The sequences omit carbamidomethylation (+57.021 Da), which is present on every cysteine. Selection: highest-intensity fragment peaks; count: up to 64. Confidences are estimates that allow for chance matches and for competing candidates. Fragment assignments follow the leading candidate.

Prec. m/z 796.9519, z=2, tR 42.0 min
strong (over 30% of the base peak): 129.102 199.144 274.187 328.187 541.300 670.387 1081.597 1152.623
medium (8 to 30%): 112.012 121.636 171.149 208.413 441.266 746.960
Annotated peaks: a2 (171.15), b2 (199.14), y2 (274.19), b3 (328.19), b4 (441.27), y10^2 (541.30), y6 (670.39), y10 (1081.60), y11 (1152.62)
Peptide call: VVEIAPAKDLPADVR (highly likely)
Modifications: none
Intensity explained: 79%
From protein: Pyruvate carboxylase (ASPBRDRAFT_127560, A0A1L9UI34)
Protein positions: 280-294
Taxon: Aspergillus brasiliensis
Residues the ladder does not order: P6-D9, L10-D13, V14-R15

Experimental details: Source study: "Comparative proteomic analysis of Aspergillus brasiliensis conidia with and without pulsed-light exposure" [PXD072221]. The sample derives from Aspergillus brasiliensis CBS 101740. Experimental condition: strain: CBS 101740; material: conidia; treatment: untreated control; dose: 0 J/cm2. The digesting enzyme was trypsin. The mass spectrometer was Q Exactive HF.